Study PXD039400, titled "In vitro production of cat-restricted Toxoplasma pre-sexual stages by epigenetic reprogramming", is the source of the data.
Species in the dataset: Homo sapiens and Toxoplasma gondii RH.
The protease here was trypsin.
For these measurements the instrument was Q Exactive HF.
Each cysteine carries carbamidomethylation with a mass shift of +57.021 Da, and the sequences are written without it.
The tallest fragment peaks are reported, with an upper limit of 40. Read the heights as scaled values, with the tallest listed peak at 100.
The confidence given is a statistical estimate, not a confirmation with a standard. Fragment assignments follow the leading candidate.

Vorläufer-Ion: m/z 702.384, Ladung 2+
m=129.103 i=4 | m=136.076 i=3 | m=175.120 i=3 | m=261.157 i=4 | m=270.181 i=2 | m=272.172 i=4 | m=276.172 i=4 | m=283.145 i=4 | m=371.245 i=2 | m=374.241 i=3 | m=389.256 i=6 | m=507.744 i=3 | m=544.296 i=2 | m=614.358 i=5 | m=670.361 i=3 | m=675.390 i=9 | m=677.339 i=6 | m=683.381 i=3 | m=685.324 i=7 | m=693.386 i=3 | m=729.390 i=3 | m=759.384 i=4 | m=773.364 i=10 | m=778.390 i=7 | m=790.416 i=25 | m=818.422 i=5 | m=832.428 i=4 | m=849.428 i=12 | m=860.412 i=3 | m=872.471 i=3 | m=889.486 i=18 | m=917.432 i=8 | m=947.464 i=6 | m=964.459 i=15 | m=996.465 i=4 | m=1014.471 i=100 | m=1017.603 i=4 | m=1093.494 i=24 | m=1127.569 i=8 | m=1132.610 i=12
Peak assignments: 129.103 = y1-H2O | 261.157 = y3 | 374.241 = y4 | 614.358 = b6 | 675.390 = y7 | 693.386 = prec-H2O^2 | 729.390 = b7 | 790.416 = y8 | 889.486 = y9 | 1132.610 = y11
Ranking:
#1 SAIDKVN(deam)GMLIGGK	99%
Mods: deamidation on N7 | Calculated monoisotopic mass: 1402.7490 Da | Bond coverage: 6 of 13 | Source protein: Polyadenylate-binding protein (BN1205_065695, A0A125YFB9) | Residues: 226-239 | Residues whose order the peaks leave open: S1-I3, D4-K5, G8-L10, G12-K14